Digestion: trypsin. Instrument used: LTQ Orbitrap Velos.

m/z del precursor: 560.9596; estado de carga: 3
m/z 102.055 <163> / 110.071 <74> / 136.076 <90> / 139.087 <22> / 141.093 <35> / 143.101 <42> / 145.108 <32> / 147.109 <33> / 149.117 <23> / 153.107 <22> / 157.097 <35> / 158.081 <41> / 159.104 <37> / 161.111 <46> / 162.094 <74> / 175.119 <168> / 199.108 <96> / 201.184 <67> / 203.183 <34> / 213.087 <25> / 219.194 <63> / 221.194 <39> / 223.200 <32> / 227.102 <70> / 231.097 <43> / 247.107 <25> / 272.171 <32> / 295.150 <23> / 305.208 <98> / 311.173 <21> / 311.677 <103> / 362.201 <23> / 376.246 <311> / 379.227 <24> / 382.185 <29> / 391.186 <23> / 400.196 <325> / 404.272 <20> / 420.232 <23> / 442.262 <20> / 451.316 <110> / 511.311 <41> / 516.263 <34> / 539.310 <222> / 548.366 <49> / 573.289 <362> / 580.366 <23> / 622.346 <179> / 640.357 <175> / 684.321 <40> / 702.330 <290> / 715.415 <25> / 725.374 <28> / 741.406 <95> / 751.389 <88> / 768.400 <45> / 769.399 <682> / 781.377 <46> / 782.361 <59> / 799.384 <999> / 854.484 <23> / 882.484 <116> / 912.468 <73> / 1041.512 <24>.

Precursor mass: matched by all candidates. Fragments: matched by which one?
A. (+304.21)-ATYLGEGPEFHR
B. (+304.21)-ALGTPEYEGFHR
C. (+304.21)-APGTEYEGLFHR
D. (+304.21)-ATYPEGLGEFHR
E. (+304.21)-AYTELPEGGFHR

Answer: E
b and y ions that find a matching peak: 4 for A, 3 for B, 2 for C, 4 for D and 13 for E.

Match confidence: secure
Peak annotations: {"y7+": 799.384, "b4+": 769.399, "y5+": 573.289, "y7++": 400.196, "b1+": 376.246, "y6+": 702.330, "b2+": 539.310, "b3-H2O+": 622.346, "b3+": 640.357, "y1+": 175.119, "imm. E": 102.055, "b5+": 882.484, "internal PE-CO": 199.108, "a4+": 741.406, "imm. Y": 136.076, "b4-H2O+": 751.389, "imm. H": 110.071, "y8+": 912.468, "internal PE": 227.102, "y7-NH3+": 782.361, "y7-H2O+": 781.377, "internal TE": 231.097, "a2+": 511.311, "y6-H2O+": 684.321, "y4+": 516.263, "internal TE-H2O": 213.087, "y9+": 1041.512, "y7-H2O++": 391.186, "y2-NH3+": 295.150}